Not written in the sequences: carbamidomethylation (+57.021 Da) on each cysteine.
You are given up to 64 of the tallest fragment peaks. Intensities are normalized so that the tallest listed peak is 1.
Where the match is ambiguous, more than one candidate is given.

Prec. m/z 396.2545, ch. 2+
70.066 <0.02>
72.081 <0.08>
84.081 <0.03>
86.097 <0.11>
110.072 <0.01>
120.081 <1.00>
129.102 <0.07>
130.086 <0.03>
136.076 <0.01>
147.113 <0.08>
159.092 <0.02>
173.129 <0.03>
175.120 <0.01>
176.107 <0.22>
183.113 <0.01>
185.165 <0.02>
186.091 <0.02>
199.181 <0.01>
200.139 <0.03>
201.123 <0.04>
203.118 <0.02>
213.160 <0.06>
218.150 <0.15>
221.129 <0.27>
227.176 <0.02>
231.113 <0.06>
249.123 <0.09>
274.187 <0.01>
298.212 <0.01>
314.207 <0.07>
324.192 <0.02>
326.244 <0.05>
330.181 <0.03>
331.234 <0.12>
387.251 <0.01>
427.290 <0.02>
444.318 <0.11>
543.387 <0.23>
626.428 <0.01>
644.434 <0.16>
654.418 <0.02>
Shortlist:
1. FTVLLAK [99%]
Chemical formula: C39H66N8O9 | Bond coverage: 6 of 6 | Order not shown by the fragments: none
Fragment assignments:
147.113 → y1
218.150 → y2
331.234 → y3
444.318 → y4
543.387 → y5
644.434 → y6
249.123 → b2
129.102 → y1-H2O
130.086 → y1-NH3
200.139 → y2-H2O
201.123 → y2-NH3
314.207 → y3-NH3
427.290 → y4-NH3
626.428 → y6-H2O
231.113 → b2-H2O
330.181 → b3-H2O
221.129 → a2
387.251 → precursor-H2O++
185.165 → internal-VL-CO
199.181 → internal-LL-CO
213.160 → internal-VL
227.176 → internal-LL
298.212 → internal-LLA
326.244 → internal-VLL
72.081 → V immonium
84.081 → K-NH3 immonium
86.097 → L/I immonium
120.081 → F immonium

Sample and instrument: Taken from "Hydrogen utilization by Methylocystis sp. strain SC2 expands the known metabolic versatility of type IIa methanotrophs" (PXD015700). The sample analysed here came from Methylocystis hydrogenophila. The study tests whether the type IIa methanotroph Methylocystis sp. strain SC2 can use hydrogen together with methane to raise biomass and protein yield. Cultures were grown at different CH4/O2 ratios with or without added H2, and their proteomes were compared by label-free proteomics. Sample details: strain: SC2; material: cells. Cleaved with trypsin. Source instrument: Q Exactive.